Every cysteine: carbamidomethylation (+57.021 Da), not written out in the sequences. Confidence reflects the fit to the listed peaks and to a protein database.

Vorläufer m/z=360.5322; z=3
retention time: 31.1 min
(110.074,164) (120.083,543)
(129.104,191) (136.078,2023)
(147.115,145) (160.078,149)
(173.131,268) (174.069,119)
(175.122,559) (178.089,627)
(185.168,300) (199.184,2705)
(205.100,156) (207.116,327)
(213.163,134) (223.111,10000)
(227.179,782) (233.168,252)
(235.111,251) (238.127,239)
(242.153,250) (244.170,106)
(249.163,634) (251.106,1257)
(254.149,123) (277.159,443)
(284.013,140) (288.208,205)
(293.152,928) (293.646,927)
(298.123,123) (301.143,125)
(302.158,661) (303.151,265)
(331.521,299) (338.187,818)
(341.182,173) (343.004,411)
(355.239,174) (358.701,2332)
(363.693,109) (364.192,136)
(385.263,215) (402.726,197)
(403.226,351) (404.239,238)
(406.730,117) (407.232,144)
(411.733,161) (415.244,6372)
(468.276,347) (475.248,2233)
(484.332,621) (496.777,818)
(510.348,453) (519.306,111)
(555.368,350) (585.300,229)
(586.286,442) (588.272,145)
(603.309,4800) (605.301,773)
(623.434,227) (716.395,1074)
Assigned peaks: 136.078 -> immonium Y, 147.115 -> y1, 223.111 -> a2, 251.106 -> b2, 293.646 -> y5-NH3²⁺, 302.158 -> y5²⁺, 331.521 -> y8³⁺, 358.701 -> y6²⁺, 364.192 -> b3, 406.730 -> y7-NH3²⁺, 415.244 -> y7²⁺, 496.777 -> y8²⁺, 586.286 -> y5-NH3, 603.309 -> y5, 716.395 -> y6
Assignment: SYIIQRN[Deamidated]GK
Assignment confidence: 80%
Lower-ranked matches: SYIIQ[Deamidated]RNGK - 15%
Too few site-determining ions to place the modification firmly.
Protein's organism: Homo sapiens | Neutral mass: 1078.575 Da

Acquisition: The sample under study is from Homo sapiens. Fragmentation technique: HCD.